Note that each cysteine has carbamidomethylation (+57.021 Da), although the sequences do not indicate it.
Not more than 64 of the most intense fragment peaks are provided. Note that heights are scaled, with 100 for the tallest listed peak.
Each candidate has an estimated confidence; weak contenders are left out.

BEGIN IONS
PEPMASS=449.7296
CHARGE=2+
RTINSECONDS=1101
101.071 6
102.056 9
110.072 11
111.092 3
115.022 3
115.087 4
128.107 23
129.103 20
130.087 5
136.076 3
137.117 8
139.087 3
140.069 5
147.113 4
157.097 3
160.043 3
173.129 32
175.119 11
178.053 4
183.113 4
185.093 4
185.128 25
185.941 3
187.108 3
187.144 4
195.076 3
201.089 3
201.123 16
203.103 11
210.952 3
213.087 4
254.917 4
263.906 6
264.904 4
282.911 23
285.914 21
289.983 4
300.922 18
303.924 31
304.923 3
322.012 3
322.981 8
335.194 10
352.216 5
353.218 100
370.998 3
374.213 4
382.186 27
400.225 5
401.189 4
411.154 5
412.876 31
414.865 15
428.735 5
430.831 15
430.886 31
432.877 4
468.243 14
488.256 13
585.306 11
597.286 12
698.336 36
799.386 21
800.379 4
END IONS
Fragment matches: y1 +R(+10) at 185.128, y3 +PA at 353.218, y4 +D at 468.243, y5 +E at 597.286, y6 +T at 698.336, y7 +T at 799.386, b2 +VT at 201.123, b2-H2O at 183.113, a2 at 173.129, immonium E at 102.056
Rank 1: VTTEDPAR(+10)
Estimated confidence: 99%
Alternative assignments: none close
Monoisotopic mass: 897.4431 Da | Precursor error: +1.7 ppm | Measured neutral mass: 897.445 Da

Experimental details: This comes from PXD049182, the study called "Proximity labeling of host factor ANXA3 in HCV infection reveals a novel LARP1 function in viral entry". Conditions of this sample: organism: Homo sapiens; hepatitis C virus; strain: Huh7.5; material: cell lysate streptavidin pull-down; extract: biotinylated proteins, streptavidin enrichment, in-gel trypsin digest. The protease used was trypsin. The spectra come from Q Exactive, and fragmentation was by HCD.